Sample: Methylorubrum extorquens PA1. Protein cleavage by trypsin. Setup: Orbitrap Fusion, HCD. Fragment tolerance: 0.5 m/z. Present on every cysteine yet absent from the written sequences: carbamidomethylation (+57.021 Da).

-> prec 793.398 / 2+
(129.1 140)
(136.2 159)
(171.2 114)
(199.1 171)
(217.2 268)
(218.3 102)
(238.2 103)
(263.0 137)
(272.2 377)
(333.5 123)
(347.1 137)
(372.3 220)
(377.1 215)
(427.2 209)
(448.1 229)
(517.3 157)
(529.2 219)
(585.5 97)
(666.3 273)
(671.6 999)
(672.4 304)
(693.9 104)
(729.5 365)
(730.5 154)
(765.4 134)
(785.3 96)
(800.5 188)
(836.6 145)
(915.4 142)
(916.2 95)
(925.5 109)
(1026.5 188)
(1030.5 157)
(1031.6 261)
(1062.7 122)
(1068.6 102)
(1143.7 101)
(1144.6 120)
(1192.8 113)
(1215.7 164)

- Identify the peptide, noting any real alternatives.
  MIPTIDDAPDGIATR
How sure: 0.99

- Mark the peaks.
  y3 (347.1) | y5 (517.3) | y7 (729.5) | y8 (800.5) | y9 (915.4) | y10 (1030.5) | y11 (1143.7) | a2 (217.2) | y13^2+ or b6 (671.6) | y7 13C (730.5)

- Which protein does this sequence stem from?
  CoA Binding Domain protein (BK022_13445, A0A1S1P6M1), residues 7 to 21; the same sequence is also encoded elsewhere (other genes: 1).

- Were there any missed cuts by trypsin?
  None were missed.

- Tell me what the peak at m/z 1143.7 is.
  You are looking at y11 at m/z 1143.7, which corresponds to the last 11 residues (IDDAPDGIATR), charge 1+.